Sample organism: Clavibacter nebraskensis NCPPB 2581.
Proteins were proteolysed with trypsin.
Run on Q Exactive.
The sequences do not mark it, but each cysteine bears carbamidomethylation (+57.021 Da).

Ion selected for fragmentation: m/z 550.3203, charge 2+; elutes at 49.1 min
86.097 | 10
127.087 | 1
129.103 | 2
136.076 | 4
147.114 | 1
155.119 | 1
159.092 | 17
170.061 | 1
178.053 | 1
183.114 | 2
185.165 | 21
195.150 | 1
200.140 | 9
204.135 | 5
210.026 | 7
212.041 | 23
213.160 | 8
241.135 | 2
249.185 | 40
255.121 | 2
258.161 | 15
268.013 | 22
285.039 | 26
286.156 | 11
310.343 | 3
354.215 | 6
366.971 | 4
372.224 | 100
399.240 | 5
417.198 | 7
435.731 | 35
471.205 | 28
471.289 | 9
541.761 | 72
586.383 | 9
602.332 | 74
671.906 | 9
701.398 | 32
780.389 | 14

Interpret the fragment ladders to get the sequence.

The precursor sits at m/z 550.3203 with charge 2+, so the neutral mass is 1098.626 Da.

y ladder, starting at 19.018 for water plus a proton, read from the C-terminus:
y1 147.114: +128.096 = K
y2 204.135: +57.021 = G
y4 372.224: +168.089 = tentatively A + P, order unknown
y5 471.289: +99.065 = V
y6 602.332: +131.043 = M
y7 701.398: +99.066 = V
From the last y ion to the intact peptide (MH+): 398.24 = an open gap

b-ion series, N-terminus onward, starting at 1.007 (a proton):
b2 213.160: +212.153 = tentatively L/I + V, order unknown
b3 399.240: +186.080 = W

Together the steps give {212.153}WVMV{168.089}GK, with each open stretch written as its mass.

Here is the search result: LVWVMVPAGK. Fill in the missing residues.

212.153 Da is LV, whose residues add up to 212.152.
168.089 Da is PA, whose residues add up to 168.090.
Calculated mass 1098.626 Da; observed 1098.626 Da.

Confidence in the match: 0.99
Marked peaks: 372.224 [y4]; 602.332 [y6]; 435.731 [y8-NH3 2+]; 701.398 [y7]; 185.165 [a2]; 159.092 [imm W]; 258.161 [int VW-CO]; 286.156 [int VW]; 86.097 [imm L/I]; 471.289 [y5]; 213.160 [b2]; 417.198 [int WVM]; 354.215 [y4-H2O]; 204.135 [y2]; 399.240 [b3]; 129.103 [y1-H2O]; 195.150 [b2-H2O]; 147.114 [y1]